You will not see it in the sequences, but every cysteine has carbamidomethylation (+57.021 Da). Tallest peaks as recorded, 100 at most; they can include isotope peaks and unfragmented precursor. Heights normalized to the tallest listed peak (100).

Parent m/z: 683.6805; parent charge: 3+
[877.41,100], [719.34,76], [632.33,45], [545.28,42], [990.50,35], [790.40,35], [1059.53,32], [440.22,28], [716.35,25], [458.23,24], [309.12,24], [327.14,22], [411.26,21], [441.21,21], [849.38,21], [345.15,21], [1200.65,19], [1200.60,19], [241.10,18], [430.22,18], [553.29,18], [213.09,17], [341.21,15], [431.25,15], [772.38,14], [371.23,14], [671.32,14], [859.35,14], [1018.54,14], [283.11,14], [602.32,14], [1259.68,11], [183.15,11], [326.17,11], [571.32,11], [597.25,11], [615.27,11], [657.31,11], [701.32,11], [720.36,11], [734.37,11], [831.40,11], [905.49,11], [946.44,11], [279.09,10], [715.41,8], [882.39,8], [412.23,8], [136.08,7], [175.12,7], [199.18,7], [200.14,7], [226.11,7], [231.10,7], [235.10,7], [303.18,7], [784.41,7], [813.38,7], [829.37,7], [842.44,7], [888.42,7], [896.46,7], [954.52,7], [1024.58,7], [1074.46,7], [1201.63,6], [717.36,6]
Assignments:
175.12 y1 +R
303.18 y2 +Q
545.28 y4 +NQ
632.33 y5 +S
719.34 y6 +S
790.40 y7 +A
877.41 y8 +S
990.50 y9 +L
1200.65 y11 +PL
231.10 b2 +ET
345.15 b3 +N
458.23 b4 +L
571.32 b5 +L
734.37 b6 +Y
946.44 b8 +DP
1059.53 b9 +L
1259.68 b11 +LS
615.27 y5-NH3
701.32 y6-H2O
772.38 y7-H2O
430.22 y8-H2O²⁺
213.09 b2-H2O
440.22 b4-H2O
553.29 b5-H2O
716.35 b6-H2O
831.40 b7-H2O
136.08 imm Y
717.36 b6-H2O M+1
Proposed sequence: ETNLLYDPLLSASSNQQR
Conf.: near certain, 99%
Competing matches: n/a
Elemental formula: C87H141N25O32; Calculated monoisotopic mass: 2048.0174 Da; Precursor mass error: +1.1 ppm; Intensity explained: 59%; Protein match: Glutamyl aminopeptidase (Enpep, P16406); Position in protein: 361-378; Organism: Mus musculus

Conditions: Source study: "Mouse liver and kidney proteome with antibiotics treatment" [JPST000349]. Origin (species): Mus musculus. Recorded for this sample: material: kidney. Proteolytic enzyme: trypsin. MS instrument: TripleTOF 5600.